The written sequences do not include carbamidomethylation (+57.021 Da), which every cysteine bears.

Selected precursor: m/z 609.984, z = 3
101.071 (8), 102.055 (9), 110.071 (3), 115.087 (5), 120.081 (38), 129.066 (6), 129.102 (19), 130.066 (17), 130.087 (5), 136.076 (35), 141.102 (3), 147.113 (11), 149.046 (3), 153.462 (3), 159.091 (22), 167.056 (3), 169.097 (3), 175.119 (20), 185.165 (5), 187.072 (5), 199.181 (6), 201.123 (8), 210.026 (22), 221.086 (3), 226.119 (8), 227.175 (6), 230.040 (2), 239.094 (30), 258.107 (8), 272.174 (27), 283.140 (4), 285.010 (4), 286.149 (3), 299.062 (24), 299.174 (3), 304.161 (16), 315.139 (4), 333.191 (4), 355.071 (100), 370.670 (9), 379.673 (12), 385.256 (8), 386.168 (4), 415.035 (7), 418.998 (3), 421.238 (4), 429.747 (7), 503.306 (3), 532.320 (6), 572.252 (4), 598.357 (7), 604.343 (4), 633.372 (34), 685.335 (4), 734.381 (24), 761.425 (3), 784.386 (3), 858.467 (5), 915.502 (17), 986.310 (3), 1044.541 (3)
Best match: AGEQWIVEGPQTFIPR 0.99
PTMs: none
Chemical formula: C84H126N22O24
Protein match: Major vault protein (Tb927.5.4460, Q57Z03)
Species: Trypanosoma brucei
Observed mass: 1826.930 Da
Assigned peaks: immonium F 120.081; y5 633.372; y2 272.174; immonium W 159.091; y1 175.119; y8 915.502; immonium E 102.055; y3 385.256; a2 101.071; b3 258.107; y7(2+) 429.747; y4 532.320; b2 129.066; y7 858.467; y7-17(2+) 421.238; b5 572.252; int(GPQ) 283.140; b4 386.168; b6 685.335; y6 761.425; y9 1044.541; b7 784.386

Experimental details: The sample comes from Trypanosoma brucei. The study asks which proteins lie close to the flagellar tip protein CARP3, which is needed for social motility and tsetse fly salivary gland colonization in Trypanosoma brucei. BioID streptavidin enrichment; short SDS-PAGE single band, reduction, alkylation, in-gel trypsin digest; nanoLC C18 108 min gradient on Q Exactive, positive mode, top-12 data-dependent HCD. Sample conditions: material: cells; time: bloodstream form. The protease used was trypsin. The peptides were measured on Q Exactive. Where isotope peaks gave a fragment's charge, it was converted to its singly charged m/z.